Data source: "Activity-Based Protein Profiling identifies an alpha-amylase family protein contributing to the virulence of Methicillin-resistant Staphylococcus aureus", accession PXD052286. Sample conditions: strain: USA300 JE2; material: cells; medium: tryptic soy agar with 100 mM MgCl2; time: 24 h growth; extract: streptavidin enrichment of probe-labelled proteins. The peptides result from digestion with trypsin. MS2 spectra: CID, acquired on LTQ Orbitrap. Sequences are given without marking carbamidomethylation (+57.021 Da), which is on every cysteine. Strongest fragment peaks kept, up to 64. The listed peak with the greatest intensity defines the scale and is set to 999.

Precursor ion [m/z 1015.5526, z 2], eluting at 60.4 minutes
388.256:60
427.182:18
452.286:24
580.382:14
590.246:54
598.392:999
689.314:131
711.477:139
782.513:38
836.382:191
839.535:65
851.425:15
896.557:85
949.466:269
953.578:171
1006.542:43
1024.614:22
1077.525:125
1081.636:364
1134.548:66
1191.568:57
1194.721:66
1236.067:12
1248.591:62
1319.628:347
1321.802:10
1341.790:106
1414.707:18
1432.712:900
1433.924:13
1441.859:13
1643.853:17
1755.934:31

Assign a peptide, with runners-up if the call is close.
(-17.03)-QVTDYVFIGAGGGAIPLLQK
P(correct): 99%

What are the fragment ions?
ion	m/z
y3	388.256
y5	598.392
y6	711.477
y7	782.513
y8	839.535
y9	896.557
y10	953.578
y11	1024.614
y12	1081.636
y13	1194.721
y14	1341.790
b4	427.182
b5	590.246
b6	689.314
b7	836.382
b8	949.466
b10	1077.525
b11	1134.548
b12	1191.568
b13	1248.591
b14	1319.628
b15	1432.712
b18	1755.934
b15-H2O	1414.707
precursor-H2O(2+)	1006.542
PLLQ internal	452.286